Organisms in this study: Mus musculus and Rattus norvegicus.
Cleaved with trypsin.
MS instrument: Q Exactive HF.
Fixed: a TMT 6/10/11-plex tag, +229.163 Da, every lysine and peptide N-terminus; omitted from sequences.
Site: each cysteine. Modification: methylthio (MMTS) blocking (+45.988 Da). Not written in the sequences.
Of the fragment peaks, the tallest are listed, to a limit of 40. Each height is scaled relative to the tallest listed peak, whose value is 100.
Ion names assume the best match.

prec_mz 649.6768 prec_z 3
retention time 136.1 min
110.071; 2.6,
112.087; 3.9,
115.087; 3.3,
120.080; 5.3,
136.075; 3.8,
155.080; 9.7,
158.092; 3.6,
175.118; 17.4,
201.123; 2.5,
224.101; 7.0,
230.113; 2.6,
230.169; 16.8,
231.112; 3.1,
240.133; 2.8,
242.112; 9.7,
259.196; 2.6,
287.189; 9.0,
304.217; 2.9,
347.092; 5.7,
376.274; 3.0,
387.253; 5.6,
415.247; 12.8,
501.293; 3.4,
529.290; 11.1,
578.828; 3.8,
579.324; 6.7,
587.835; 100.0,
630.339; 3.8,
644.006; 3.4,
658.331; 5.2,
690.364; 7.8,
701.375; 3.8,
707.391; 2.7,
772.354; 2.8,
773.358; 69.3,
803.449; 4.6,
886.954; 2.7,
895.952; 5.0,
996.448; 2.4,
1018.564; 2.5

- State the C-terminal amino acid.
  R (arginine).

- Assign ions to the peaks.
  175.118 y_1 | 707.391 y_5 | 587.835 y_10^2 | 287.189 b_1 | 415.247 b_2 | 529.290 b_3 | 658.331 b_4 | 773.358 b_5 | 886.954 b_14^2 | 158.092 y_1-NH3 | 690.364 y_5-NH3 | 803.449 y_6-NH3 | 578.828 y_10-H2O^2 | 579.324 y_10-NH3^2 | 996.448 b_8-H2O | 259.196 a_1 | 387.253 a_2 | 501.293 a_3 | 630.339 a_4 | 644.006 p-NH3^3 | 155.080 int. PG | 201.123 int. SL | 224.101 int. PGS-H2O | 230.113 int. TQ | 242.112 int. PGS | 112.087 R-NH3 immonium | 120.080 F immonium | 230.169 whole tag

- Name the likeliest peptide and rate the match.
  GQNEDPGSLLTQFRR
How sure: firm, 99%
Close rivals: none close

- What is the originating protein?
  Amino acid transporter heavy chain SLC3A2 (Slc3a2, P10852, Mus musculus), residues 404 to 418; number of other genes with the same peptide: 1.

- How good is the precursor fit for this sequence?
  A theoretical m/z of 649.6797 puts the error at -4.5 ppm.

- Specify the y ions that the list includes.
  y1, y5 and y10.